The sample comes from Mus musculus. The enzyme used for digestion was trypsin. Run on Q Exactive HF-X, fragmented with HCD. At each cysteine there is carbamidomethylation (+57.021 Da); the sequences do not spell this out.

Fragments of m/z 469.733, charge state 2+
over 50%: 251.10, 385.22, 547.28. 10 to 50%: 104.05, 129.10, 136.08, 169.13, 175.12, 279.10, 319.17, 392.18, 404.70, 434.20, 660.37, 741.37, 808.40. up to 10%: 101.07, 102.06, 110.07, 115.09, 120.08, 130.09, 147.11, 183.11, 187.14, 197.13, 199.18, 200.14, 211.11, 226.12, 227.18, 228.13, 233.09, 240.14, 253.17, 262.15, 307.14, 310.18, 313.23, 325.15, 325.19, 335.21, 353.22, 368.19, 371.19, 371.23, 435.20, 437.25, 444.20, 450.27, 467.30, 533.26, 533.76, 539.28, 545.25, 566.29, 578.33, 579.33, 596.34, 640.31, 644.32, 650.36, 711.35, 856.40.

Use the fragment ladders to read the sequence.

The precursor appears at m/z 469.733 with charge 2+; its neutral mass is 937.451 Da.

The y series goes from the C-terminus, and its starting value is water plus a proton (19.018):
y1 175.12: +156.10 = R
y2 262.15: +87.03 = S
y3 319.17: +57.02 = G
y4 434.20: +115.03 = D
y5 547.28: +113.08 = L/I
y6 660.37: +113.09 = L/I
MH+ - last y ion: 278.09 = a gap, perhaps D + Y, or M + M(+15.99)

b ladder, starting at 1.007 for a proton, read from the N-terminus:
b2 279.10: +278.09 = a gap, perhaps D + Y, or F + M, or M + M(+15.99)
b3 392.18: +113.08 = L/I

The steps fix <278.09>LLDGSR, where a mass stands for residues that they leave open. Any L could be I.

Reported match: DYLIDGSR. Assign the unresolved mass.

- DY: calculated 278.090, observed 278.09
The whole peptide comes to 937.451 Da, against 937.451 measured.

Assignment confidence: confident
Explained peaks: [(251.10, "a2+"), (547.28, "y5+"), (660.37, "y6+"), (279.10, "b2+"), (434.20, "y4+"), (319.17, "y3+"), (136.08, "Y immonium"), (392.18, "b3+"), (175.12, "y1+"), (199.18, "internal LI-CO"), (262.15, "y2+"), (227.18, "internal LI")]